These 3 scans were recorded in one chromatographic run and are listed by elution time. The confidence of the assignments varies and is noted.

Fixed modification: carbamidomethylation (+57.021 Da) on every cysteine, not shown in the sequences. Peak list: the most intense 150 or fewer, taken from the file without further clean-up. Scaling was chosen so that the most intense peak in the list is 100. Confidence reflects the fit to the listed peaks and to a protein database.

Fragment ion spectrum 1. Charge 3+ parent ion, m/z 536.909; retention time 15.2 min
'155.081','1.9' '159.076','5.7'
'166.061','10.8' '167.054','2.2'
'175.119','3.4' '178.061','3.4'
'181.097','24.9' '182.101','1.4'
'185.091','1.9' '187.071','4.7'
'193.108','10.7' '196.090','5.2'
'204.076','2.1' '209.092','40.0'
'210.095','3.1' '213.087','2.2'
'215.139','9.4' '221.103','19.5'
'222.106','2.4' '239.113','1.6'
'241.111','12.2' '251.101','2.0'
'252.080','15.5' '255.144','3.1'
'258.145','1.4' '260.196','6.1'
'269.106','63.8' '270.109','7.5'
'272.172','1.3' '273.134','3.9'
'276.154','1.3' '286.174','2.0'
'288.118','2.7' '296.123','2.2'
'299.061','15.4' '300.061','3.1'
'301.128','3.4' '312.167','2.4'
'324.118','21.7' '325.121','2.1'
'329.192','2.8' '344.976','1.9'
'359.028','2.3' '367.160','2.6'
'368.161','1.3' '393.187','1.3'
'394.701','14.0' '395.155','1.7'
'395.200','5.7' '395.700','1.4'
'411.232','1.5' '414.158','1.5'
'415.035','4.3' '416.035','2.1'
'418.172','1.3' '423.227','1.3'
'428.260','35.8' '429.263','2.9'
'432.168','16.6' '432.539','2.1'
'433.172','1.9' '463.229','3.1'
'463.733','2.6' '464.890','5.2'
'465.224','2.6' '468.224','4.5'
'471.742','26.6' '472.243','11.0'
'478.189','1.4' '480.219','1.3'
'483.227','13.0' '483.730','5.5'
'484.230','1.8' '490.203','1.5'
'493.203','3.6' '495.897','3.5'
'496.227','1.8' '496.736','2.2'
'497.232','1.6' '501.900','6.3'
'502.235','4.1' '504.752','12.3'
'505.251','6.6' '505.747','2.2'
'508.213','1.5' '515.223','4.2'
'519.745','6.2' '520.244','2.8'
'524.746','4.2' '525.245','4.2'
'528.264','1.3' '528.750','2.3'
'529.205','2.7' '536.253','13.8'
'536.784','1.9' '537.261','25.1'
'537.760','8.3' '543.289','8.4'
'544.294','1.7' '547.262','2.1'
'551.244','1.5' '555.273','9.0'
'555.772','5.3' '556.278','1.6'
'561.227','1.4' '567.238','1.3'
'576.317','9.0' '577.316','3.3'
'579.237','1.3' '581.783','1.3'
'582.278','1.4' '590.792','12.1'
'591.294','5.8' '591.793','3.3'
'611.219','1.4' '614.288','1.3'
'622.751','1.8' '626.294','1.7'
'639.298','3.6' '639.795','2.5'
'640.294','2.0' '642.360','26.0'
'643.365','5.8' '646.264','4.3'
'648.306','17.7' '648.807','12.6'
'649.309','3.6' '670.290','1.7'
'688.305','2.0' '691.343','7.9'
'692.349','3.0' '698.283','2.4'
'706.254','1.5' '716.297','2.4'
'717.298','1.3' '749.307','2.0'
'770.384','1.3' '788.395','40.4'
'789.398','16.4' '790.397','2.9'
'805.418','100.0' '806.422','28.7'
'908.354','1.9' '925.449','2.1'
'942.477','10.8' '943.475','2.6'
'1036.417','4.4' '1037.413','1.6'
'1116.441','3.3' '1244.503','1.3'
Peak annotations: none
Best candidate: no peptide assigned

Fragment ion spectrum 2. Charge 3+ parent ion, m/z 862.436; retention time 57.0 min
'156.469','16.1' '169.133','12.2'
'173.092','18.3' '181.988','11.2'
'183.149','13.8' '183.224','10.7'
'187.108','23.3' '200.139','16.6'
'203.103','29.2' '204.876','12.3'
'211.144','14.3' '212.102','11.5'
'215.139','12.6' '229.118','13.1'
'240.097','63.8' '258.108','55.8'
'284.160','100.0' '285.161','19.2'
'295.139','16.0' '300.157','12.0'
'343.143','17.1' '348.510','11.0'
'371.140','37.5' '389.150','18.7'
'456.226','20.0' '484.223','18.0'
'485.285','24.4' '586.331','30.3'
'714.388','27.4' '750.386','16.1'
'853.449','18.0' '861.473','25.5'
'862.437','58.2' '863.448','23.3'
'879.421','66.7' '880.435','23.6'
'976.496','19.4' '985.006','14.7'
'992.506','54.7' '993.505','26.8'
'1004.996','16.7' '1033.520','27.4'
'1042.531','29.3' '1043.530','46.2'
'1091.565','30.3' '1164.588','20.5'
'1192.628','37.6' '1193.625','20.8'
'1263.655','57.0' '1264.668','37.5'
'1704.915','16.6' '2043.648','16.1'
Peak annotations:
879.421: y_8
992.506: y_9 +L
1091.565: y_10 +V
1192.628: y_11 +T
1263.655: y_12 +A
1704.915: y_16
985.006: y_18++ +TY
1042.531: y_19++ +D
1164.588: y_21++ +MI
258.108: b_2 +EQ
389.150: b_3 +M
976.496: y_18-NH3++
1033.520: y_19-H2O++
240.097: b_2-H2O
371.140: b_3-H2O
484.223: b_4-H2O
173.092: int AT
200.139: int AK
215.139: int TL
229.118: int ID
993.505: y_9 iso1
1193.625: y_11 iso1
1264.668: y_12 iso1
Best candidate: EQMIDTYLNTLATVLGSMEEAKK 90%
Elemental formula: C111H185N27O39S2 | Share of listed intensity explained: 51% | Bond coverage: 10 of 22

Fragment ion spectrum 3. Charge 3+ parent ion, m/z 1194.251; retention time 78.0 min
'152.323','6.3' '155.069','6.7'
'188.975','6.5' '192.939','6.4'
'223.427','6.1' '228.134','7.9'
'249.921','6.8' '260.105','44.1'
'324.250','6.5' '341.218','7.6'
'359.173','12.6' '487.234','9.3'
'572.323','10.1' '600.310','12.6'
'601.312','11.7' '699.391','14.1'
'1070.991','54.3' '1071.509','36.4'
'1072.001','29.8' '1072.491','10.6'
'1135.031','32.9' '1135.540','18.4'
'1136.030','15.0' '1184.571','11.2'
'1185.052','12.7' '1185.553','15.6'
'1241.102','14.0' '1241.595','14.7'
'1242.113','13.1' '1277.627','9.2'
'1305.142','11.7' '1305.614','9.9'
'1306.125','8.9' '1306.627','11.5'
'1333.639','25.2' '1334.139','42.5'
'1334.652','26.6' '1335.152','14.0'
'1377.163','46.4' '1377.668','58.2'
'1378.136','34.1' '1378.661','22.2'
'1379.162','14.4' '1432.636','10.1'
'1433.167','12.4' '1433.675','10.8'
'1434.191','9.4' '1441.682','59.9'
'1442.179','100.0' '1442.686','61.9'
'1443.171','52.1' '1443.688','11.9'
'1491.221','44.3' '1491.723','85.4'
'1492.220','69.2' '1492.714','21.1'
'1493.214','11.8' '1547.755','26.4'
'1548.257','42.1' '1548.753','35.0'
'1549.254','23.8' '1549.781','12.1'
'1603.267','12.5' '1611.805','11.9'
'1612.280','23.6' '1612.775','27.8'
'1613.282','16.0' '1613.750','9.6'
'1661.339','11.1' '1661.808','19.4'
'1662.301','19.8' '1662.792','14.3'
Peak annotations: none
Best candidate: no confident match

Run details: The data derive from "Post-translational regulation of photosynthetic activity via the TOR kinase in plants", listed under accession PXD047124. Organism of origin: Nicotiana benthamiana. The sample: material: leaf; treatment: AZD-8055 (TOR inhibitor); dose: 10 µM. Enzymatic digestion was performed using trypsin. Instrument: Q Exactive, HCD.